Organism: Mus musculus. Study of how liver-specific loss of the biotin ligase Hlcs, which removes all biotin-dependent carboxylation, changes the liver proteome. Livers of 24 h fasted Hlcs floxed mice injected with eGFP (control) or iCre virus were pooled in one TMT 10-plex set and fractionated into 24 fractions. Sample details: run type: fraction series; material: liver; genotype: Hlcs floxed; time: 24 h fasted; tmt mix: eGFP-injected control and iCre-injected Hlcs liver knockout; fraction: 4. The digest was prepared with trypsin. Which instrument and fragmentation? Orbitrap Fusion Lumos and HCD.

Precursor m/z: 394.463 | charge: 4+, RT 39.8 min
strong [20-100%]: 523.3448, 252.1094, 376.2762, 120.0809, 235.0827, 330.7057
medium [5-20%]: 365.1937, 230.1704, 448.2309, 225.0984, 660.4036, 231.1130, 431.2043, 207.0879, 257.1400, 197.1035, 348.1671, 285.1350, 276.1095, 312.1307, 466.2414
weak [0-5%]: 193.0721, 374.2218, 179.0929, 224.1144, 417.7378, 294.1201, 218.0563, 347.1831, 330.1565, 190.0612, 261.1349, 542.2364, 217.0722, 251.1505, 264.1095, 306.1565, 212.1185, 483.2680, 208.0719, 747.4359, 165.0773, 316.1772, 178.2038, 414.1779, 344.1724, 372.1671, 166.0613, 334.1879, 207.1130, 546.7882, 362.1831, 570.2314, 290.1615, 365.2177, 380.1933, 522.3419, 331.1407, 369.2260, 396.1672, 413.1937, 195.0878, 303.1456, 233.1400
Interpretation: NHLTQFSSHFK(tmt) - 99%
PTMs: a TMT 6/10/11-plex tag on K11; Elemental formula: C69[13C]4H108N19[15N]O19; Matched intensity: 80%; Backbone bonds with an ion: 8 of 10; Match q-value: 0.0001; Protein: Glycogen debranching enzyme (Agl, F8VPN4); Protein positions: 865-875; Protein's organism: Mus musculus; Observed mass: 1573.823 Da; Stretches of unproven order: N1-H2, Q5-F6
Ions assigned: 120.0809 immonium F | 197.1035 SH-28 internal | 207.0879 SH-18 internal | 224.1144 a2 | 225.0984 SH internal | 230.1704 intact tag | 235.0827 b2-17 | 251.1505 HL internal | 252.1094 b2 | 257.1400 HF-28 internal | 285.1350 HF internal | 294.1201 SSH-18 internal | 312.1307 SSH internal | 330.7057 y3(2+) | 347.1831 b3-18 | 348.1671 b3-17 | 362.1831 b6-18(2+) | 365.1937 b3 | 365.2177 y4-18(2+) | 372.1671 SHF internal | 374.2218 y4(2+) | 376.2762 y1 | 417.7378 y5(2+) | 448.2309 b4-18 | 466.2414 b4 | 523.3448 y2 | 546.7882 y7-17(2+) | 660.4036 y3 | 747.4359 y4